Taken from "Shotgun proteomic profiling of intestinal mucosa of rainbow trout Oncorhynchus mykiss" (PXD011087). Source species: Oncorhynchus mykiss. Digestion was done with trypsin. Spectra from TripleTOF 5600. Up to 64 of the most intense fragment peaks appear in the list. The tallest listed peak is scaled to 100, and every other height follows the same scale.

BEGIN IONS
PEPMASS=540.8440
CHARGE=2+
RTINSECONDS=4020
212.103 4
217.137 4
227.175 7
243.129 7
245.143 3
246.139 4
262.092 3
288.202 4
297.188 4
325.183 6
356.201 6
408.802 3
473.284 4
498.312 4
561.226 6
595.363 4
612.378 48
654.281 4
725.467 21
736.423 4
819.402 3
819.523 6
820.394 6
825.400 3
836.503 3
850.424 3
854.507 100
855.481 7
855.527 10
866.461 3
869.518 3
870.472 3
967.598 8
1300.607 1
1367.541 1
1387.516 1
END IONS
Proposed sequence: IIELPNIIR 99%
Formula: C50H89N13O13
Theoretical neutral mass: 1079.6703 Da
Bond coverage: 5 of 8
Order not fixed by the main ion series: P5-I7, I8-R9
Interpreted peaks:
m/z 212.103: int(PN)
m/z 227.175: b(2)
m/z 288.202: y(2)
m/z 325.183: int(LPN)
m/z 612.378: y(5)
m/z 725.467: y(6)
m/z 836.503: y(7)-H2O
m/z 854.507: y(7)
m/z 967.598: y(8)